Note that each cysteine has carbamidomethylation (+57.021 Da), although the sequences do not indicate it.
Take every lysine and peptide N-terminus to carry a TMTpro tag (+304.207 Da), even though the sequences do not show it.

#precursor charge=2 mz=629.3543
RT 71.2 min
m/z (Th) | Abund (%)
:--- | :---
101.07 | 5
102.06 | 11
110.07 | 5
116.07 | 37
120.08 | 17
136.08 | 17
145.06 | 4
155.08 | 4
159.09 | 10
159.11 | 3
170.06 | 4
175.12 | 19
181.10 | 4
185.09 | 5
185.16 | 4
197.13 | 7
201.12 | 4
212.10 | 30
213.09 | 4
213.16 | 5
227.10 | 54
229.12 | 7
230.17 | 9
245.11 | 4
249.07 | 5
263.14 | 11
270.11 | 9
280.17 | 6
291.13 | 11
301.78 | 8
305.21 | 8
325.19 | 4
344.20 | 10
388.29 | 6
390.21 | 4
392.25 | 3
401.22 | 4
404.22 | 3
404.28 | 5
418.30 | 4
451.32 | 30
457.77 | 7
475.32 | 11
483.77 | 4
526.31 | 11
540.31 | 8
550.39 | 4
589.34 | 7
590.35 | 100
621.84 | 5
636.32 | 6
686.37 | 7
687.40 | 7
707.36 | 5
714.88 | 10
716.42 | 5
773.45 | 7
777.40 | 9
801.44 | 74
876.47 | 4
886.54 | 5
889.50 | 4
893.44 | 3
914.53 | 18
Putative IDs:
#1 GLDPNLVEP (almost certain)
Modifications: only the fixed ones; Formula: C50[13C]7H93N11[15N]2O18; Calculated monoisotopic mass: 1256.6937 Da; Explained intensity: 55%; Backbone bonds with an ion: 7 of 8
Matched peaks: 102.06 -> Imm-E | 116.07 -> y1 | 185.09 -> internal DP-CO | 185.16 -> internal LV-CO | 201.12 -> internal LD-CO | 212.10 -> internal PN | 213.09 -> internal DP | 213.16 -> internal LV | 227.10 -> y2-H2O | 229.12 -> internal LD | 245.11 -> y2 | 305.21 -> intact tag | 325.19 -> internal PNL | 475.32 -> b2 | 590.35 -> b3 | 687.40 -> b4 | 773.45 -> a5 | 801.44 -> b5 | 886.54 -> a6 | 914.53 -> b6

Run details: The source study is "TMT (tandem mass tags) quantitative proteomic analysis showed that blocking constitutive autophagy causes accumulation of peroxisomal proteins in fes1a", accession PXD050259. Species: Arabidopsis thaliana. Conditions of this sample: material: seedlings; medium: MS solid medium. Protein cleavage by trypsin. Peptides were fragmented with HCD and the spectra were recorded on Q Exactive HF.